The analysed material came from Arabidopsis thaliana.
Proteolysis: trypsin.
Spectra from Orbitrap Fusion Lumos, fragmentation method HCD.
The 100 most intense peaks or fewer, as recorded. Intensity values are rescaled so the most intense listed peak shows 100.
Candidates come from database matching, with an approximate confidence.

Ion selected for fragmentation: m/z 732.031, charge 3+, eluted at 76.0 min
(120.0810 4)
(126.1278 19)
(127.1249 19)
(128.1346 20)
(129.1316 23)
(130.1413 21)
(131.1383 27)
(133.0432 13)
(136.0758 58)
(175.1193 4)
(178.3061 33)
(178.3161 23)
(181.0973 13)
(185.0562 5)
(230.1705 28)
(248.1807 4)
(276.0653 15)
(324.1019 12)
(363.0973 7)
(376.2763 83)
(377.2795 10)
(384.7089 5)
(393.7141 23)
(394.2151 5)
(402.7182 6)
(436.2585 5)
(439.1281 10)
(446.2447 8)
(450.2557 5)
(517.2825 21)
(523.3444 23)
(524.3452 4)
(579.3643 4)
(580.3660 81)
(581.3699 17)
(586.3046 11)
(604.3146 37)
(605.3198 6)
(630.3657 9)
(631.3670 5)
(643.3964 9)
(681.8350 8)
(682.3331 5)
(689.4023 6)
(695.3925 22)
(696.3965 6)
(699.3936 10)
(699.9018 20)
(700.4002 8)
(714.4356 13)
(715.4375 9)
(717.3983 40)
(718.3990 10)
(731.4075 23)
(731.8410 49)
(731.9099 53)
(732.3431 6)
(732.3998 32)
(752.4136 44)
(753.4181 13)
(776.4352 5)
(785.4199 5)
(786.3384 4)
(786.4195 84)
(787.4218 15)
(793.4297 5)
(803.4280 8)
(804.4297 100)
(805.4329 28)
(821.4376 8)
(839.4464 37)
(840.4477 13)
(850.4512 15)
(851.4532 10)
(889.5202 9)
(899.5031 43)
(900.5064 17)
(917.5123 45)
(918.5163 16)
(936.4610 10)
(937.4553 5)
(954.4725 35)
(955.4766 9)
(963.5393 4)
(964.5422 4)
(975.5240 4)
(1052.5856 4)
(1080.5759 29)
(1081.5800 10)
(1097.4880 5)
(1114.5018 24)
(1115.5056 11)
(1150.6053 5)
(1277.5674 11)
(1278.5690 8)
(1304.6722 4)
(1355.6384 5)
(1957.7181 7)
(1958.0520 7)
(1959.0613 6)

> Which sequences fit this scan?
(tmt)-SEASLSIYC(cam)DSGDGFK(tmt) (0.99)

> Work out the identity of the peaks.
376.28 (y1); 523.34 (y2); 580.37 (y3); 695.39 (y4); 752.41 (y5); 839.45 (y6); 954.47 (y7); 1114.50 (y8); 1277.57 (y9); 446.24 (b2); 517.28 (b3); 604.31 (b4); 717.40 (b5); 804.43 (b6); 917.51 (b7); 1080.58 (b8); 1355.64 (b10); 821.44 (y6-H2O); 936.46 (y7-H2O); 586.30 (b4-H2O); 699.39 (b5-H2O); 786.42 (b6-H2O); 899.50 (b7-H2O); 689.40 (a5); 776.44 (a6); 889.52 (a7); 1052.59 (a8); 276.07 (internal C(cam)D); 324.10 (internal YC(cam)); 363.10 (internal C(cam)DS); 439.13 (internal YC(cam)D); 120.08 (imm F); 133.04 (imm C(cam)); 136.08 (imm Y); 230.17 (cleaved tag); 126.13 (reporter ion); 127.12 (reporter ion); 128.13 (reporter ion); 129.13 (reporter ion); 130.14 (reporter ion); 131.14 (reporter ion); 377.28 (y1 isotope); 524.35 (y2 isotope); 581.37 (y3 isotope); 605.32 (b4 isotope); 696.40 (y4 isotope); 700.40 (b5-H2O isotope); 718.40 (b5 isotope); 753.42 (y5 isotope); 787.42 (b6-H2O isotope); 805.43 (b6 isotope); 840.45 (y6 isotope); 900.51 (b7-H2O isotope); 918.52 (b7 isotope); 955.48 (y7 isotope); 1081.58 (b8 isotope); 1115.51 (y8 isotope); 1278.57 (y9 isotope)

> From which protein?
Tetratricopeptide repeat (TPR)-like superfamily protein (AN1_LOCUS497, A0A654E862), residues 4 to 19 (shared; other genes: 2).

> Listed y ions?
y1, y2, y3, y4, y5, y6, y7, y8 and y9.

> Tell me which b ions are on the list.
b2, b3, b4, b5, b6, b7, b8 and b10.